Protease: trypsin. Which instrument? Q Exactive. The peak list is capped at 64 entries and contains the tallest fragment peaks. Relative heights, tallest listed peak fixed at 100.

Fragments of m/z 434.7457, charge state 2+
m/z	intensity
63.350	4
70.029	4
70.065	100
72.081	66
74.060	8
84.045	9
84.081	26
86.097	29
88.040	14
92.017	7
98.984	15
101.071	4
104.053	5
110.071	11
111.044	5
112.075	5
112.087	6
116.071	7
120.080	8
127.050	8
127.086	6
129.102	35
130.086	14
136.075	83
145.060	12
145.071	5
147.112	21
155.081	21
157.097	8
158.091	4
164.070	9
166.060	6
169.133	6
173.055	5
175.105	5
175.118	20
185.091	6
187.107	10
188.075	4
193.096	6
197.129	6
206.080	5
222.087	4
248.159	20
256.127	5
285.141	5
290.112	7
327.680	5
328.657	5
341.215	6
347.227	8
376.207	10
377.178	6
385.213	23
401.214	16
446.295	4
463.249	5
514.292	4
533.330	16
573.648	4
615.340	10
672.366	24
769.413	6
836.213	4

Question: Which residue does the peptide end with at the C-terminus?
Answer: Arginine, written R.

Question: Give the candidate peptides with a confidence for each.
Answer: VPGTLPER
Conf.: secure

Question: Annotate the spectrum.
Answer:
imm. P 70.065
imm. V 72.081
imm. T 74.060
imm. E-H2O 84.045
imm. L/I 86.097
imm. R-NH3 112.087
y_1-NH3 158.091
a_2 169.133
y_1 175.118
b_2 197.129
int. PGT 256.127
y_6-H2O++ 327.680
y_7-H2O++ 376.207
y_7++ 385.213
y_3 401.214
y_4 514.292
y_5 615.340
y_6 672.366
y_7 769.413

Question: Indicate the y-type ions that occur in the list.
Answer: y1, y3, y4, y5, y6 and y7.

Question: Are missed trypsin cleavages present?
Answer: No missed cleavages.

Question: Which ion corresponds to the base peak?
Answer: The peak at m/z 70.065 is the ion imm. P, which here means the immonium ion of proline.

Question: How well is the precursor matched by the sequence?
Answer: The calculated m/z comes out at 434.7480, for an error of -5.3 ppm.